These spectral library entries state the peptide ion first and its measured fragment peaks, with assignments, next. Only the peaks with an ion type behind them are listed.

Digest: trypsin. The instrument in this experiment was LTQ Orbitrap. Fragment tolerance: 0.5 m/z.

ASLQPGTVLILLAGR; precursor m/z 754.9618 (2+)
254.09 3 b3-18
303.26 5 y3
382.23 3 b4-18
400.18 13 b4
401.28 2 b4 iso1
416.32 7 y4
529.37 8 y5
530.43 2 y5 iso1
610.73 8 y12-18(2+) or y12-17(2+)
619.32 7 y12(2+)
642.62 4 y6
643.57 2 y6 iso1
655.37 3 b7
676.00 4 y13(2+)
736.40 4 b8-18
737.30 6 b8-17
738.31 2 b8-17 iso1
854.62 3 y8
980.52 4 b10
1012.64 2 y10
1091.72 4 y11-18
1093.60 4 b11
1094.57 2 b11 iso1
1109.68 100 y11
1110.65 55 y11 iso1
1206.55 3 b12
1207.59 3 b12 iso1
Certainty: firm

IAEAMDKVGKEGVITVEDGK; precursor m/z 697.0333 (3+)
547.20 11 y5
586.70 14 b11(2+)
615.51 11 b12(2+)
616.51 15 y12(2+)
648.23 36 y6
649.32 14 y6 iso1
664.90 33 b13(2+)
730.11 38 y14(2+)
761.29 52 y7
762.26 18 y7 iso1
771.98 14 b15(2+)
853.05 27 y16(2+)
858.35 21 b8
860.21 12 y8
888.66 51 y17(2+)
917.32 24 y9
934.65 12 b18-18(2+)
943.25 100 b18(2+)
953.10 85 y18(2+)
988.42 18 y19(2+)
Certainty: firm